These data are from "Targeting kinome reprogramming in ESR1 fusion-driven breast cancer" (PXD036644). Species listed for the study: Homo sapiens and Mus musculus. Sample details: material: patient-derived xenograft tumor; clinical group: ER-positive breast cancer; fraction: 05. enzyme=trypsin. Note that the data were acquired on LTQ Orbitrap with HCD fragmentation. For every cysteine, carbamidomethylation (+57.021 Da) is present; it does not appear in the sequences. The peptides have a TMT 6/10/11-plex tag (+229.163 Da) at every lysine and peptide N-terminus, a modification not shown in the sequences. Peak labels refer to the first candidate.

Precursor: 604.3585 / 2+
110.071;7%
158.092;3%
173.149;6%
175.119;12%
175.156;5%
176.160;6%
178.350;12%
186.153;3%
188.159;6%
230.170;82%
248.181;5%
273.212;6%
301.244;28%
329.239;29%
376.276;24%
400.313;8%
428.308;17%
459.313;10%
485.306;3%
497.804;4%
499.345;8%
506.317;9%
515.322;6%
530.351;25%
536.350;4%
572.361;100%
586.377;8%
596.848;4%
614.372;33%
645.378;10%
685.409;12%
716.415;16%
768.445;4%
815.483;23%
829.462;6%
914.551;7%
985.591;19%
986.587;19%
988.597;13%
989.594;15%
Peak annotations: 376.276 (y(1)), 329.239 (b(1)), 428.308 (b(2)), 499.345 (b(3)), 614.372 (b(4)), 685.409 (b(5)), 459.313 (y(2)-64), 530.351 (y(3)-64), 645.378 (y(4)-64), 716.415 (y(5)-64), 815.483 (y(6)-64), 768.445 (b(6)-64), 301.244 (a(1)), 400.313 (a(2)), 586.377 (a(4)), 572.361 (parent-64^2), 230.170 (intact tag)
Top candidate: VVADAM(+15.99)K
Assignment confidence: 99%
Calculated monoisotopic mass: 1206.7048 Da; Intensity explained: 70%; Cleavages seen: 6 of 6; Measured neutral mass: 1206.702 Da